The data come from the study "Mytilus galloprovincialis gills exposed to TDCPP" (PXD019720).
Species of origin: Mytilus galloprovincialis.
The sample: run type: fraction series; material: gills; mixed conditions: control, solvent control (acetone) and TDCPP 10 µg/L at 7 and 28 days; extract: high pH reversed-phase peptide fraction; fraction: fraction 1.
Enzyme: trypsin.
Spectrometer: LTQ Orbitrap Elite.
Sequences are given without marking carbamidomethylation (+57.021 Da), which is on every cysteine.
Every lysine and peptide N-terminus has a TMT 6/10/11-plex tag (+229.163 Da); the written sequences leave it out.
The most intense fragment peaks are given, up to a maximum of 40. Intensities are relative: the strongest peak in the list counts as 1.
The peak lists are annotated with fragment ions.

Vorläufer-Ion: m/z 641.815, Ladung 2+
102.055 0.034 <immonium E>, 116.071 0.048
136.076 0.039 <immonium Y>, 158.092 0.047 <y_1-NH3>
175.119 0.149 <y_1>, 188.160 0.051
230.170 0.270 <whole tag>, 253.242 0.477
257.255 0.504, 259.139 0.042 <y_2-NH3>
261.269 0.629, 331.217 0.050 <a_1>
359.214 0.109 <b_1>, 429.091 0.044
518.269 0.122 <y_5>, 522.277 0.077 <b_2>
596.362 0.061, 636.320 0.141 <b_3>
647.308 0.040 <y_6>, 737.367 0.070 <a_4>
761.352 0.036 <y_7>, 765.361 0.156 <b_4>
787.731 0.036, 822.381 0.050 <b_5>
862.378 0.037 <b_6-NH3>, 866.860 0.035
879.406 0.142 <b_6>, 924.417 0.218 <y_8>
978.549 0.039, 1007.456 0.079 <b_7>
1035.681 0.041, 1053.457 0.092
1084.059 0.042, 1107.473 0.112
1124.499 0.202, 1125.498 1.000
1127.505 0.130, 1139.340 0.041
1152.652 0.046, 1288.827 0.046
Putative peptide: EYNEGGQTR
ID confidence: secure
Could also be: -
Chemical formula: C50[13C]4H84N15[15N]O20; Matched intensity: 34%; Source protein: Uncharacterized protein (MGAL_10B088309, A0A8B6G622); Protein positions: 96-104; Order not fixed by the main ion series: none